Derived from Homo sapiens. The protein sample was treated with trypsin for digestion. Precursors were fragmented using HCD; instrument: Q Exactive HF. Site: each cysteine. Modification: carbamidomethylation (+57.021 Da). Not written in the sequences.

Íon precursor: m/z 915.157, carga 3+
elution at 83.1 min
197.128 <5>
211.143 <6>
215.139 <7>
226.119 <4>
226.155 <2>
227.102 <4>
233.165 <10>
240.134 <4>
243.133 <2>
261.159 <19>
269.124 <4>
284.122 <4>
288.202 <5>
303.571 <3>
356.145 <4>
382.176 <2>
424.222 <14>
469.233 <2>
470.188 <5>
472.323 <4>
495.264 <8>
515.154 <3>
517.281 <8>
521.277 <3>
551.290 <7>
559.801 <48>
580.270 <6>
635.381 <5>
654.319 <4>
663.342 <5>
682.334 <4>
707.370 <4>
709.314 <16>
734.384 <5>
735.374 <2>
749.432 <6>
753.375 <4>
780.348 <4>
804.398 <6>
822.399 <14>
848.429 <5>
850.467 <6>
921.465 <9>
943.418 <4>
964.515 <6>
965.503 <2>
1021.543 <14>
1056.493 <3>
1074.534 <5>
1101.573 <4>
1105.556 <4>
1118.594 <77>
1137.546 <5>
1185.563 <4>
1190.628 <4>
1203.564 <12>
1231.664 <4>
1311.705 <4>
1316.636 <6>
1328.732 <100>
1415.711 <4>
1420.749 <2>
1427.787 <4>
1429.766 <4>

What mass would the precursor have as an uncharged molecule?
2742.449 Da = 3 × (m/z − 1.00728).

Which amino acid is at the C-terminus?
R, arginine.

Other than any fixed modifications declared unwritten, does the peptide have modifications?
Nope.

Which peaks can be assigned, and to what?
1328.732 is y12+ | 1118.594 is y10+ | 559.801 is y10++ | 261.159 is b2+ | 1021.543 is y9+ | 424.222 is b3+ | 1203.564 is b12+ | 233.165 is a2+ | 495.264 is b4+ | 551.290 is y10-NH3++ | 215.139 is int(EL-CO) | 1316.636 is b13+ | 749.432 is y6+ | 211.143 is int(PI) | 964.515 is y8+ | 850.467 is y7+ | 848.429 is b9+ | 734.384 is b7+ | 663.342 is b6+ | 1074.534 is b11+ | 197.128 is int(VP) | 635.381 is y5+ | 288.202 is y2+ | 356.145 is int(PEE) | 1311.705 is y12-NH3+ | 269.124 is int(PGN) | 240.134 is int(APA) | 1427.787 is y13+ | 1101.573 is y10-NH3+ | 472.323 is y4+ | 227.102 is int(PE) | 1415.711 is b14+ | 284.122 is int(GPE) | 1231.664 is y11+ | 1185.563 is b12-H2O+ | 382.176 is int(FYA) | 243.133 is int(EL)

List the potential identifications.
LFYAPAAGGPEELVPIPGNTNYAILR (firm)

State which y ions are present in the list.
y2, y4, y5, y6, y7, y8, y9, y10, y11, y12 and y13.

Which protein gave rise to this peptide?
Collagen alpha-1(XII) chain (COL12A1, Q99715), residues 1876 to 1901.

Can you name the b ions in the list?
b2, b3, b4, b6, b7, b9, b11, b12, b13 and b14.